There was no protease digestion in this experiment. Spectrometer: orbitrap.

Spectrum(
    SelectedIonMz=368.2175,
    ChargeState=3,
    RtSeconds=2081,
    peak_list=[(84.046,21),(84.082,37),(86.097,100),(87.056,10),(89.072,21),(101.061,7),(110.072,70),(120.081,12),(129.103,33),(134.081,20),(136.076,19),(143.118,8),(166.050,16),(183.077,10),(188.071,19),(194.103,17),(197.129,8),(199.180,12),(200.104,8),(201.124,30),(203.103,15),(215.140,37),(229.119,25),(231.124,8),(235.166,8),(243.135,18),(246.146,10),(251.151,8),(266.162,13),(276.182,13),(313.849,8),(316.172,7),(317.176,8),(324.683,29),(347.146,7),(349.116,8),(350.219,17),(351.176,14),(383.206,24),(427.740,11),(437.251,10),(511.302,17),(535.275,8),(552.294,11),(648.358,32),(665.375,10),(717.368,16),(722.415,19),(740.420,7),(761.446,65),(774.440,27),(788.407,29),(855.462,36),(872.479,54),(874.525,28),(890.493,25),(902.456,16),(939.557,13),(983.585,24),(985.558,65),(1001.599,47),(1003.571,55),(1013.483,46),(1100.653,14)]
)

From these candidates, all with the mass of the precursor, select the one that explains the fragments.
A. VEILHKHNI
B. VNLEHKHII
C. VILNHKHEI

It is A, VEILHKHNI. The b and y ions that match come to 9 for A, 1 for B and 2 for C.

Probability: 99%
Identified fragments:
imm E-H2O	84.046
imm K-NH3	84.082
imm L/I	86.097
imm N	87.056
imm H	110.072
a2	201.124
b2	229.119
y2	246.146
y5-NH3++	316.172
y5++	324.683
y3	383.206
y4	511.302
y5	648.358
y6	761.446
y7	874.525
y8-H2O	985.558
y8	1003.571